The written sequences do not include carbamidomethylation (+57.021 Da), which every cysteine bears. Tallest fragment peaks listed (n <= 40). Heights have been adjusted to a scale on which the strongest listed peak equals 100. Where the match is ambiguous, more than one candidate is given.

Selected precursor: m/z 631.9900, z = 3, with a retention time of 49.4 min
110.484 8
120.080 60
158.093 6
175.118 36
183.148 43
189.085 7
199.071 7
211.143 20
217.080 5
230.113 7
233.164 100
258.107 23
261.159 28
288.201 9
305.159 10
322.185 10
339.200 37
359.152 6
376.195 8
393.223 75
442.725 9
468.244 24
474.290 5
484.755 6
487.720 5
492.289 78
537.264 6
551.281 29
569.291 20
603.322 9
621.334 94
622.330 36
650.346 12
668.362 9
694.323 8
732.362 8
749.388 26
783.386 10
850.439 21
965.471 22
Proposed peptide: FIPIQ[+0.9840]ETVDTQEVAFR [0.80] / FIPIQETVDTQEVAFR isolated at M+1 [0.15]
Precursor neutral mass: 1892.948 Da
Peak assignments for the leading candidate:
110.484 8 unassigned
120.080 60 F immonium
158.093 6 y1-NH3+
175.118 36 y1+
183.148 43 internal IP-CO
189.085 7 internal DT-CO
199.071 7 internal DT-H2O
211.143 20 internal IP
217.080 5 internal DT
230.113 7 internal TQ
233.164 100 a2+
258.107 23 internal QE
261.159 28 b2+
288.201 9 unassigned
305.159 10 y2-NH3+
322.185 10 y2+
339.200 37 unassigned
359.152 6 internal TQE
376.195 8 y3-NH3+
393.223 75 y3+
442.725 9 unassigned
468.244 24 unassigned
474.290 5 unassigned
484.755 6 unassigned
487.720 5 unassigned
492.289 78 y4+
537.264 6 unassigned
551.281 29 unassigned
569.291 20 unassigned
603.322 9 y5-H2O+
621.334 94 y5+
622.330 36 unassigned
650.346 12 unassigned
668.362 9 unassigned
694.323 8 unassigned
732.362 8 y6-NH3+
749.388 26 y6+
783.386 10 unassigned
850.439 21 y7+
965.471 22 y8+

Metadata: Sample origin: Homo sapiens. Fragmentation by HCD.